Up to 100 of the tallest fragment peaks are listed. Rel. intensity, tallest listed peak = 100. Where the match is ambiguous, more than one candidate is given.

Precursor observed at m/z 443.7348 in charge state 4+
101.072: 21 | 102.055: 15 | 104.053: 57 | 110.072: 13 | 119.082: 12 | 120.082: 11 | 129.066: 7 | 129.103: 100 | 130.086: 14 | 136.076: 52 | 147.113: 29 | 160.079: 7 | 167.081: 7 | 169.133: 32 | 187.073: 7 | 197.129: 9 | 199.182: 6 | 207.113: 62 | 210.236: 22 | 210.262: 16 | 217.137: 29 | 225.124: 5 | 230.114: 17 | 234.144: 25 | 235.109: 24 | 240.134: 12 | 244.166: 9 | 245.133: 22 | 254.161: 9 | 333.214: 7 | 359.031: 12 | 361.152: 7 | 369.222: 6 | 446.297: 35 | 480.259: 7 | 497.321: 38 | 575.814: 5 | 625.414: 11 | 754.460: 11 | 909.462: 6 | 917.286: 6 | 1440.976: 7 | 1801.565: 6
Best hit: IMTQMQEGVEKPRPK
Match confidence: 90%
Also possible: none close
Mass error: -1.1 ppm; Explained intensity: 46%; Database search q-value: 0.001; Source protein: Transcription termination/antitermination protein NusG (nusG, Q0K601); Protein positions: 123-137; Taxon: Cupriavidus necator; Neutral mass: 1770.910 Da
Identified fragments: y1-H2O 129.103 | immonium M 104.053 | y4 497.321 | a2 217.137 | y1 147.113 | b2 245.133 | immonium Q 101.072 | immonium E 102.055 | y1-NH3 130.086 | y5 625.414 | y6 754.460 | y2 244.166 | int(MTQ) 361.152 | y6-NH3++ 369.222 | y10-NH3++ 575.814

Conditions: The analysed material came from Cupriavidus necator H16. Protease: trypsin. Acquisition was done on Q Exactive HF. Note that fragments of known charge are reported as if singly charged.